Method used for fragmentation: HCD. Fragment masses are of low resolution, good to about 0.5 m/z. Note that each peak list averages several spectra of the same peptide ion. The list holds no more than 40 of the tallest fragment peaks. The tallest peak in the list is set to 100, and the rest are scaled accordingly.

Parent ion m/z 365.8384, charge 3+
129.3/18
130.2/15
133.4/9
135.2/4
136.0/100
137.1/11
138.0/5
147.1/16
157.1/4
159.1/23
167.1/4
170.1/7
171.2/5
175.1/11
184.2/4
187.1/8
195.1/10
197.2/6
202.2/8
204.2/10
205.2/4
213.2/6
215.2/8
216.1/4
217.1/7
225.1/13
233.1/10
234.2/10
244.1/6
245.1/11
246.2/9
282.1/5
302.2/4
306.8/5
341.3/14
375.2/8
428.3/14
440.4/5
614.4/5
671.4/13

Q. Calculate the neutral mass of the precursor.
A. Computed: 1094.493 Da. Method: (m/z − 1.00728) × 3.

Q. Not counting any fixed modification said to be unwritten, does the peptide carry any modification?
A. No, nothing to report.

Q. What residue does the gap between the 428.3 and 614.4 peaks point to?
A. Between the peaks lies a gap of 186.1, matching tryptophan (W), for which the residue mass is 186.1.

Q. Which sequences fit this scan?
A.
- YNFGWSHGK (confidence 0.99)

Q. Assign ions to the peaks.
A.
imm. Y	136.0
y1	147.1
imm. W	159.1
y2-NH3	187.1
y2	204.2
y3	341.3
y4	428.3
y5	614.4
y6	671.4

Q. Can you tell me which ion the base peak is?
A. m/z 136.0 represents imm. Y, namely the immonium ion of tyrosine.